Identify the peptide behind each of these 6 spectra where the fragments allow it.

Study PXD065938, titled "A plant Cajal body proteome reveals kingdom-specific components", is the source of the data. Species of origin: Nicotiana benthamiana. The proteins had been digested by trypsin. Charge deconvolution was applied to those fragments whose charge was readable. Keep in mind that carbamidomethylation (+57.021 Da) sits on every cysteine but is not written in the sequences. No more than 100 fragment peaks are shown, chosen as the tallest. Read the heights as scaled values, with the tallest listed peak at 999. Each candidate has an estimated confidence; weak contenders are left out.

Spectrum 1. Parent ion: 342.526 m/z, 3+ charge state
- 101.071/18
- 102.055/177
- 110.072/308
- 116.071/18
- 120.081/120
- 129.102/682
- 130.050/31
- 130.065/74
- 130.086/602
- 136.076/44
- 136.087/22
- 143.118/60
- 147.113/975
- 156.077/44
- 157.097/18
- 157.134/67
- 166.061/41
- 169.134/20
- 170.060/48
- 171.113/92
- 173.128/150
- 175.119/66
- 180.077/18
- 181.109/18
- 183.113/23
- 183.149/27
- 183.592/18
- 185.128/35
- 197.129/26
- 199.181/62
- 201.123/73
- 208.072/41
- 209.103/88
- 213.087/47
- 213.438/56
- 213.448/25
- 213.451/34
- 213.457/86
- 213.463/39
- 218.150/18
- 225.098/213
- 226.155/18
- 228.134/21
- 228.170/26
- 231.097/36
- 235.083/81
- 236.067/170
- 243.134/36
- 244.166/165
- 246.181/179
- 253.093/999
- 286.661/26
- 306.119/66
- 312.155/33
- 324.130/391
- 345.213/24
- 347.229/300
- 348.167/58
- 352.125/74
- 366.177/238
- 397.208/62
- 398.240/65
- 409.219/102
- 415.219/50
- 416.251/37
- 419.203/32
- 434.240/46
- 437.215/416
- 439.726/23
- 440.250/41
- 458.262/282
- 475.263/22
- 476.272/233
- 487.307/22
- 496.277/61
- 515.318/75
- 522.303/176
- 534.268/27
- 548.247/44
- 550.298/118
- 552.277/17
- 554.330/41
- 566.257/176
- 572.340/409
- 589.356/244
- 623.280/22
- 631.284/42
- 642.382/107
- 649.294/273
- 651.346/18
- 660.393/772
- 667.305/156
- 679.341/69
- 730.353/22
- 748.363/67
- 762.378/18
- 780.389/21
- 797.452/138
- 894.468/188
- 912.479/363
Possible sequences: {"IDHALESIK": "70%"}
What each peak is: {"internal-DH": 253.093, "y1": 147.113, "y6": 660.393, "y1-H2O": 129.102, "y1-NH3": 130.086, "b4": 437.215, "internal-DHA": 324.130, "y8": 912.479, "imm(H)": 110.072, "y3": 347.229, "y4-H2O": 458.262, "y5": 589.356, "b3": 366.177, "y4": 476.272, "internal-DH-CO": 225.098, "y8-H2O": 894.468, "imm(E)": 102.055, "a5": 522.303, "y7": 797.452, "b5": 550.298, "y6-H2O": 642.382, "a4": 409.219, "internal-HA": 209.103, "a2": 201.123, "b6": 679.341, "internal-AL-CO": 157.134, "b7-H2O": 748.363, "b3-H2O": 348.167, "internal-LE": 243.134, "internal-AL": 185.128, "b4-H2O": 419.203, "a6": 651.346, "internal-HA-CO": 181.109, "b3++": 183.592}

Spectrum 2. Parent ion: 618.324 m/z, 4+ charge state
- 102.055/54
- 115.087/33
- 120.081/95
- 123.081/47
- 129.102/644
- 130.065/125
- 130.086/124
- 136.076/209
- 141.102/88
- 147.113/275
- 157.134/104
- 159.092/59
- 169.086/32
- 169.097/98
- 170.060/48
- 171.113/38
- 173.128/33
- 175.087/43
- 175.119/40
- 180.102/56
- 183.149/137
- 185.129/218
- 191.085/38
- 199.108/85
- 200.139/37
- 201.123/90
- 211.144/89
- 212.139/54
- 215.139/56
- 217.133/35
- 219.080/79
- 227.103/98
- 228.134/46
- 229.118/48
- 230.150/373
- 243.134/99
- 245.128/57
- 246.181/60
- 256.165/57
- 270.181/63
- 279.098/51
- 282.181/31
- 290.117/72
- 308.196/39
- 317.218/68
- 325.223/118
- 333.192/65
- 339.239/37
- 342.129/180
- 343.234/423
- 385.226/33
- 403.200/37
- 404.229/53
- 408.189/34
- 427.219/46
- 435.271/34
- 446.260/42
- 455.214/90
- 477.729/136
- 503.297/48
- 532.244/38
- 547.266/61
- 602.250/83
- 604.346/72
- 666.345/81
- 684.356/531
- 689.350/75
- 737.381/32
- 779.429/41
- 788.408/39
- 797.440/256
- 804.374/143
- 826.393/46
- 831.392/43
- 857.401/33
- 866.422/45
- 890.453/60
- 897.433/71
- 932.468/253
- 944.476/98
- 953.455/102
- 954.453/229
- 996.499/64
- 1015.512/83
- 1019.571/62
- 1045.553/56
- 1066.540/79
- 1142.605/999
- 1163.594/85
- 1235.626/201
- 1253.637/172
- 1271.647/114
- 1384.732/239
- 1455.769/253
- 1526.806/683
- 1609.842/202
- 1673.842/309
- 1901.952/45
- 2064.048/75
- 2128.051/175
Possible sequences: {"TKIPEEIMAALEPIKDNEEAVK with an M+2 precursor": "90%"}
Modified residues: none
What each peak is: {"y10": 1142.605, "y14": 1526.806, "y1-H2O": 129.102, "y12-NH3++": 684.356, "b3": 343.234, "b2": 230.150, "y1": 147.113, "y13": 1455.769, "y8": 932.468, "y12": 1384.732, "internal-AL": 185.129, "y11-H2O": 1253.637, "y7": 804.374, "internal-IP-CO": 183.149, "y1-NH3": 130.086, "b3-H2O": 325.223, "y11": 1271.647, "internal-AL-CO": 157.134, "internal-EI": 243.134, "internal-PE": 227.103, "internal-IP": 211.144, "internal-PE-CO": 199.108, "y6": 689.350, "y3": 317.218, "b9-NH3": 996.499, "y2": 246.181, "internal-AAL": 256.165, "y9": 1045.553, "internal-EI-CO": 215.139, "imm(E)": 102.055, "b2-H2O": 212.139, "y4": 446.260, "internal-AV": 171.113, "internal-KIP": 339.239}

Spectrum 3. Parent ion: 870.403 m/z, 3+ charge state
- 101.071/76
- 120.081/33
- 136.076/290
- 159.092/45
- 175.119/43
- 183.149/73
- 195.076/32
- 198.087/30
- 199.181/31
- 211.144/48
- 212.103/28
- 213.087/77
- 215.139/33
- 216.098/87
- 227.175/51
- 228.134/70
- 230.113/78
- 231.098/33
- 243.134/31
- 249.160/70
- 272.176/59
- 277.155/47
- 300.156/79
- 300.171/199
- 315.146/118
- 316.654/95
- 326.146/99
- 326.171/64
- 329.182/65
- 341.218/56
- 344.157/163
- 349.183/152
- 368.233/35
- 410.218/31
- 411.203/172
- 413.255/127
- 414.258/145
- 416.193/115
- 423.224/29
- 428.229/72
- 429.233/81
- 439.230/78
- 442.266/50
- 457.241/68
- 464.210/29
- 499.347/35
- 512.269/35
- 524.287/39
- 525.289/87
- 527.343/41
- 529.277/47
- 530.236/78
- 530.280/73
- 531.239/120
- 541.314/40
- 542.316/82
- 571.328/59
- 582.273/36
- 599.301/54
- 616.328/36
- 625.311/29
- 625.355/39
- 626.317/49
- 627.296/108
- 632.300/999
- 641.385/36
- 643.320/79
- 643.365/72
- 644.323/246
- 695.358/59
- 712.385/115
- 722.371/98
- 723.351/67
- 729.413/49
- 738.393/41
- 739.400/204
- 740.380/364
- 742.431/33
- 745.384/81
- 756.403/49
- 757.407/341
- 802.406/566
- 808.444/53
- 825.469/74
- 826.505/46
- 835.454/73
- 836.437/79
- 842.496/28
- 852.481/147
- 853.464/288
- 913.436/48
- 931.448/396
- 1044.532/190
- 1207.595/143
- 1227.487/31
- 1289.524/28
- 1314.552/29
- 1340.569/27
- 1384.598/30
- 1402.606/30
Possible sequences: {"ETLPLPPDASNTLYIEGLPADSSR plus an iron(III) ion in place of three protons (+52.911 Da), site not determined": "40%"}
What each peak is: {"y6": 632.300, "y8": 802.406, "y9": 931.448, "imm(Y)": 136.076, "y10": 1044.532, "y3": 349.183, "y11": 1207.595, "y6++": 316.654, "y7": 745.384, "internal-IEG": 300.156, "b2-H2O": 213.087, "internal-NTL": 329.182, "b3-H2O": 326.171, "y9-H2O": 913.436, "y1": 175.119, "b2": 231.098, "b13": 1402.606, "b13-H2O": 1384.598, "y4": 464.210, "b4-H2O": 423.224, "b12": 1289.524}

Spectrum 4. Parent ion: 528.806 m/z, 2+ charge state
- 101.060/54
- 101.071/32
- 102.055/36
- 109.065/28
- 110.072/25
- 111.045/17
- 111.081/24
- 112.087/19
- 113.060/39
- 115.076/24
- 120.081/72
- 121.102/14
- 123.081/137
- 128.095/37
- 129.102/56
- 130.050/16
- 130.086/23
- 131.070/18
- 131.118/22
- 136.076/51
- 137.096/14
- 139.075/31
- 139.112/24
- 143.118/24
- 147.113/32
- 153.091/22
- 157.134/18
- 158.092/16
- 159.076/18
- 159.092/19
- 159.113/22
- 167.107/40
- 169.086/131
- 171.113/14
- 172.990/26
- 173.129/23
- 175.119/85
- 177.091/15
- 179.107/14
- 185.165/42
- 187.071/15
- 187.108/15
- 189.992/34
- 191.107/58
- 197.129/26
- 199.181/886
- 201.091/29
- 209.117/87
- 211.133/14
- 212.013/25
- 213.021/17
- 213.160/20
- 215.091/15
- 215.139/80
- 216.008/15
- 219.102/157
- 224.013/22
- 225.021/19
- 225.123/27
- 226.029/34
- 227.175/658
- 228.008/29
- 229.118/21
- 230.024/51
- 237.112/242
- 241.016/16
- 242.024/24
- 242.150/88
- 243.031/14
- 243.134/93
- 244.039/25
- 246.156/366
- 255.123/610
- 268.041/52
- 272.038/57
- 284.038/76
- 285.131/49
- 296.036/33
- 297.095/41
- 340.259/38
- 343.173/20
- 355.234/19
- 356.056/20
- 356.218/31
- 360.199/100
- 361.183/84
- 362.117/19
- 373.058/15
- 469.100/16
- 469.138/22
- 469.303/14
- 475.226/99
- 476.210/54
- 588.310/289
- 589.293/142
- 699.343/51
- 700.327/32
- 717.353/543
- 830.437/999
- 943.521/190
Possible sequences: {"LILLNEN[Deamidated]AR": "70%", "LILLN[Deamidated]ENAR": "25%"}
The peaks do not settle the modification site.
What each peak is for the leading candidate: {"y7": 830.437, "a2": 199.181, "b2": 227.175, "y6": 717.353, "y2": 246.156, "y8": 943.521, "y1": 175.119, "y3": 361.183, "y6-H2O": 699.343, "b3": 340.259, "imm(E)": 102.055, "y6-NH3": 700.327, "y3-H2O": 343.173, "imm(R-NH3)": 112.087, "internal-N[Deamidated]A-CO": 159.076, "y1-NH3": 158.092, "internal-N[Deamidated]A": 187.071}

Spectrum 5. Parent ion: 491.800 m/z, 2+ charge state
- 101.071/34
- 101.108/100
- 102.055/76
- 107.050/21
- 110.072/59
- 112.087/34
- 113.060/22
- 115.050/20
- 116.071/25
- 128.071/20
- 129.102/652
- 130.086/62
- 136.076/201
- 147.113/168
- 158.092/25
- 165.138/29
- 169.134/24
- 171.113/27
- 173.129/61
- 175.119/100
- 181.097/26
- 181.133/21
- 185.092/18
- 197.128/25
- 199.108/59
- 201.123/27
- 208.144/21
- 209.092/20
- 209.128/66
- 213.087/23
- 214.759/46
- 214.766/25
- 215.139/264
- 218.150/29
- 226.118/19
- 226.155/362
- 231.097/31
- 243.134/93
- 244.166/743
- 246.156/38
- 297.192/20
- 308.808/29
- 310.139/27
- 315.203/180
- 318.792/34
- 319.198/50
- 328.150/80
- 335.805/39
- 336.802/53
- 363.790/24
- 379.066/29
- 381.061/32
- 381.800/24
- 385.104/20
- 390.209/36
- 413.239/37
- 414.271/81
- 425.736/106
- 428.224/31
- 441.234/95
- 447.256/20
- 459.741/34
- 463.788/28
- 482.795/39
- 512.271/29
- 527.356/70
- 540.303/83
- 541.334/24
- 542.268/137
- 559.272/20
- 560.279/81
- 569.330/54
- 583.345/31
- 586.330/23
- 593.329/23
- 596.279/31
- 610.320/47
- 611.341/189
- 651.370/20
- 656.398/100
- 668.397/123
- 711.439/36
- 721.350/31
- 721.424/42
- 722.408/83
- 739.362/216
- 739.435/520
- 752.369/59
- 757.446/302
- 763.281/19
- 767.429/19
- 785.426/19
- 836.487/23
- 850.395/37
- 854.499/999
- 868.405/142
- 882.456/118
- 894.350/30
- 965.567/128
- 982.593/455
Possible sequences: {"KPTEIVAPK": "75%"}
What each peak is: {"y8": 854.499, "y2": 244.166, "y1-H2O": 129.102, "b7": 739.435, "p": 982.593, "b2": 226.155, "y7": 757.446, "internal-EI-CO": 215.139, "internal-PTEIVA": 611.341, "y3": 315.203, "y1": 147.113, "b6": 668.397, "y6": 656.398, "a1": 101.108, "internal-PTEI": 441.234, "internal-EI": 243.134, "internal-PTEIV": 540.303, "b7-NH3": 722.408, "y4": 414.271, "internal-PTE": 328.150, "imm(E)": 102.055, "y5": 527.356, "b2-NH3": 209.128, "y1-NH3": 130.086, "internal-PT": 199.108, "b5": 569.330, "b7-H2O": 721.424, "p-H2O++": 482.795, "internal-EIVA": 413.239, "a7": 711.439, "internal-TE": 231.097, "internal-PTE-H2O": 310.139, "internal-VA": 171.113, "internal-PT-H2O": 181.097, "a5": 541.334, "b8": 836.487, "internal-TE-H2O": 213.087, "b2-H2O": 208.144, "y3-H2O": 297.192, "b6-NH3": 651.370}

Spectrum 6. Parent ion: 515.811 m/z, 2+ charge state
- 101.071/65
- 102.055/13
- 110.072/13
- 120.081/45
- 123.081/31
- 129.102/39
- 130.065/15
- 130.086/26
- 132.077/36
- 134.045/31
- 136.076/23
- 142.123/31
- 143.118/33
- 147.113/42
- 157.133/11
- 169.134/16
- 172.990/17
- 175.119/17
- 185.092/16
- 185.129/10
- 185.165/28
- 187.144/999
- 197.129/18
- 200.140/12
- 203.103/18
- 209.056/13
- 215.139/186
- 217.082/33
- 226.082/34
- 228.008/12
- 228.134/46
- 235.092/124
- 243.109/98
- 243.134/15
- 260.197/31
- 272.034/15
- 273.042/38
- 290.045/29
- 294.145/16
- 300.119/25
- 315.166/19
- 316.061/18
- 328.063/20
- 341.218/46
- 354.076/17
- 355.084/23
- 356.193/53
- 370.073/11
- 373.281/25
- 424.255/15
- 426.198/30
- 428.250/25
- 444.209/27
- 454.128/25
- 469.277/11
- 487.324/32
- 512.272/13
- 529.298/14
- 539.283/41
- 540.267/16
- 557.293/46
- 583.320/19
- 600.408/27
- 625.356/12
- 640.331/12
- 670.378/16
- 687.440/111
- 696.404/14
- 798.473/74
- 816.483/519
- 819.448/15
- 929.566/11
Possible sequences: {"TIESLNLLK": "99%"}
Modified residues: none
What each peak is: {"a2": 187.144, "y7": 816.483, "b2": 215.139, "y6": 687.440, "y7-H2O": 798.473, "internal-LN": 228.134, "internal-LNL": 341.218, "y1": 147.113, "y1-H2O": 129.102, "internal-ES": 217.082, "y4": 487.324, "y2": 260.197, "internal-ESLN": 444.209, "y5": 600.408, "y1-NH3": 130.086, "y3": 373.281, "internal-SLNL": 428.250, "internal-SLN": 315.166, "b2-H2O": 197.129, "internal-IE": 243.134, "imm(E)": 102.055, "internal-LN-CO": 200.140, "b6-H2O": 640.331, "y8": 929.566}